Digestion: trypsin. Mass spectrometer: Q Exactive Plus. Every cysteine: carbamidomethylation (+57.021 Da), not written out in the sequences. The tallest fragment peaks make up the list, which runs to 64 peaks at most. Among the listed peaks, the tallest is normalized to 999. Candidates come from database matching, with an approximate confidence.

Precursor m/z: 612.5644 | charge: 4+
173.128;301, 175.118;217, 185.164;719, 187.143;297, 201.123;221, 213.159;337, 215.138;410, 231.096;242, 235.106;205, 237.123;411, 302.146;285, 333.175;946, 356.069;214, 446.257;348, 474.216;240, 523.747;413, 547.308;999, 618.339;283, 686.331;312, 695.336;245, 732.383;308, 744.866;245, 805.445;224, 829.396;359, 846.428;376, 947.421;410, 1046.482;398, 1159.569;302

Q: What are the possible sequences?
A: VLETHDDHVITEVLNNATIGEK (confident)

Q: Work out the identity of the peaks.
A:
* 185.164 = a2
* 187.143 = int(IT-28)
* 213.159 = b2
* 215.138 = int(IT)
* 231.096 = int(ET)
* 333.175 = y3
* 446.257 = y4
* 474.216 = b8(2+)
* 523.747 = b9(2+)
* 547.308 = y5
* 618.339 = y6
* 686.331 = b12-18(2+)
* 695.336 = b6
* 732.383 = y7
* 744.866 = b13(2+)
* 829.396 = y8-17
* 846.428 = y8
* 947.421 = b8
* 1046.482 = b9
* 1159.569 = b10

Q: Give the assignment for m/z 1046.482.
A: m/z 1046.482 corresponds to b9, i.e. the first 9 residues (VLETHDDHV), charge 1+.

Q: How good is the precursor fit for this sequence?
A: Theoretical m/z = 612.5658, thus error = -2.2 ppm.

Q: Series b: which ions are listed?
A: b2, b6, b8, b9, b10 and b13.